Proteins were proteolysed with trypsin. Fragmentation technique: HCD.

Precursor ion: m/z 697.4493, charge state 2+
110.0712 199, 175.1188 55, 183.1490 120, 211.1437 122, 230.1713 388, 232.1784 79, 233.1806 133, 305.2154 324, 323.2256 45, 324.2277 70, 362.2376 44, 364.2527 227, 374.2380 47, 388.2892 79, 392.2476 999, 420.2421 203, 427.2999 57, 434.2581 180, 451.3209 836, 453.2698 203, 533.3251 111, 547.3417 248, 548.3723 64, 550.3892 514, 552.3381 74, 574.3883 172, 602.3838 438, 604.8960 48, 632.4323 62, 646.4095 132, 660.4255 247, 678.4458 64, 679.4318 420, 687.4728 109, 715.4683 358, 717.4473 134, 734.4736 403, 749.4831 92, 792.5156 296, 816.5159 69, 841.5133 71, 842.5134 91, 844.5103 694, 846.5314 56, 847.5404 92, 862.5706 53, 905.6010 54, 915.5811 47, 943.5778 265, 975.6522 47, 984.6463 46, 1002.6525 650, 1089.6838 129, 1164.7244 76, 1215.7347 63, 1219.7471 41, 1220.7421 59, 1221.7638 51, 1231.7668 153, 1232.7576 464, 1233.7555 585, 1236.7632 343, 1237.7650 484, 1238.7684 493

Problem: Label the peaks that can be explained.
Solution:
m/z 392.2476: b(1)
m/z 451.3209: y(1)
m/z 844.5103: b(5)
m/z 1002.6525: y(6)
m/z 550.3892: y(2)
m/z 602.3838: b(3)
m/z 679.4318: y(3)
m/z 715.4683: b(4)
m/z 305.2154: cleaved tag
m/z 792.5156: y(4)
m/z 943.5778: b(6)
m/z 364.2527: a(1)
m/z 453.2698: int(PLLE)
m/z 574.3883: a(3)
m/z 211.1437: int(PL)
m/z 183.1490: int(PL-CO)
m/z 687.4728: a(4)
m/z 552.3381: int(PLLEV)
m/z 324.2277: int(PLL)
m/z 816.5159: a(5)
m/z 905.6010: y(5)
m/z 915.5811: a(6)
m/z 984.6463: y(6)-H2O

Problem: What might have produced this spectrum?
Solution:
  [TMTpro]-SPLLEVK[TMTpro] [99%]

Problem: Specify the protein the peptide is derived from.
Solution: Kinesin-like protein KIFC1 (KIFC1, Q9BW19), residues 6 to 12.